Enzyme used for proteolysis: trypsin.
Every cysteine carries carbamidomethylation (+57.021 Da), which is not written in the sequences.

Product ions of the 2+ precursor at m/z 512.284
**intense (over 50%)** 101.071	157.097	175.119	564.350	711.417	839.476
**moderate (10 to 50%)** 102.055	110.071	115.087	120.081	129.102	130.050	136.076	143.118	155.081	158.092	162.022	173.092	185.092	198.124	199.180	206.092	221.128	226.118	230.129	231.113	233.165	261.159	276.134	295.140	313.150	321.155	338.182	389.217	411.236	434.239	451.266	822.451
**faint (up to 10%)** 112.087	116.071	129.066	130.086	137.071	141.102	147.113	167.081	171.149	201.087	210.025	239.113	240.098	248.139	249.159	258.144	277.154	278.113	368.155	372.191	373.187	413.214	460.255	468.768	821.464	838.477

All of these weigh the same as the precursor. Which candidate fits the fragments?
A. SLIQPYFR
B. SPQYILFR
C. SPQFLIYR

C: SPQFLIYR.

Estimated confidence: almost certain, 99%
Marked peaks: 101.071 is imm Q | 112.087 is imm R-NH3 | 120.081 is imm F | 136.076 is imm Y | 157.097 is a2 | 158.092 is y1-NH3 | 167.081 is b2-H2O | 175.119 is y1 | 185.092 is b2 | 198.124 is int(PQ-CO) | 226.118 is int(PQ) | 233.165 is int(FL-CO) | 248.139 is int(QF-CO) | 249.159 is int(IY-CO) | 261.159 is int(FL) | 276.134 is int(QF) | 277.154 is int(IY) | 295.140 is b3-H2O | 313.150 is b3 | 321.155 is y2-NH3 | 338.182 is y2 | 373.187 is int(PQF) | 389.217 is int(QFL) | 434.239 is y3-NH3 | 451.266 is y3 | 460.255 is y7-NH3²⁺ | 468.768 is y7²⁺ | 564.350 is y4 | 711.417 is y5 | 822.451 is y6-NH3 | 839.476 is y6